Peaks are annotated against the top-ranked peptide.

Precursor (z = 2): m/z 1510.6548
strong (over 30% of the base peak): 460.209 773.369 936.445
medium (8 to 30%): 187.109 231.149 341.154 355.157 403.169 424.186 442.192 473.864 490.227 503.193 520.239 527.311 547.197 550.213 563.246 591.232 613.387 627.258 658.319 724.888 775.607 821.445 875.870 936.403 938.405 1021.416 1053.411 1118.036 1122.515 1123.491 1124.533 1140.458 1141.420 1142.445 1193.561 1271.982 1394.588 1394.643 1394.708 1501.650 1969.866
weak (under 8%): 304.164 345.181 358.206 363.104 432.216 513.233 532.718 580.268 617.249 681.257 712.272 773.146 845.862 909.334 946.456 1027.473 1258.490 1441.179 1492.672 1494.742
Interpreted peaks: 187.11: a2+, 304.16: y2+, 341.15: b4-H2O+, 345.18: VSGT internal, 442.19: b5-H2O+, 460.21: b5+, 550.21: PDSYS internal, 658.32: y4-H2O+, 773.37: y5+, 936.45: y6+, 1053.41: b10+, 1122.52: y7+, 1140.46: b11+, 1193.56: y8+, 1394.59: y23-H2O++, 1492.67: y11+, 1501.65: precursor-H2O++
Candidate: DVSGTMPDSYSPQYVEAAWYPWWER
Assignment confidence: 0.90
Modifications: none
Precursor error: -5.7 ppm
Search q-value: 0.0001
Measured neutral mass: 3019.295 Da
Order not shown by the fragments: D1-T5, M6-Y10, P12-Y14, V15-A17, P21-W23, E24-R25

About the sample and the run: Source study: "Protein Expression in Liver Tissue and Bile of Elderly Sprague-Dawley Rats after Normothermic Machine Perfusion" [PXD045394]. The sample comes from Rattus norvegicus. The study asks how donor age affects liver graft quality during normothermic ex vivo machine perfusion. Livers from 3- and 12-month-old rats were either perfused for 6 hours at 37 °C or kept in static cold storage as reference (6 per group). Liver tissue and bile after perfusion were analysed by label-free proteomics. Conditions of this sample: strain: Sprague-Dawley; material: liver tissue. enzyme=trypsin. Measured on impact II.